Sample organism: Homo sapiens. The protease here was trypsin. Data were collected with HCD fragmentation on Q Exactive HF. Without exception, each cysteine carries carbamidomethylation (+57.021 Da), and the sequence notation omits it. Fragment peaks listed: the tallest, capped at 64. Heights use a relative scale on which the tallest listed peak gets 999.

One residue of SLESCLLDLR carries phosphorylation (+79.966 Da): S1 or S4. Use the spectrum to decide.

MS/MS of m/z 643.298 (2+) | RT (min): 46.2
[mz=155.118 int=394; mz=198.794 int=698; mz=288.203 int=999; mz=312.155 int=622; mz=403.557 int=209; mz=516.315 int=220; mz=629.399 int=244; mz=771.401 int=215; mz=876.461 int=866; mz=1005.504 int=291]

Site assignment: S1 (S(+79.97)LESCLLDLR). Take y7 at 876.461 and y8 at 1005.504: this evidence fits S1 and not S4.

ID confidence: 0.99
Annotation: y2 at 288.203; b3-H3PO4 at 312.155; y4 at 516.315; y5 at 629.399; y7 at 876.461; y8 at 1005.504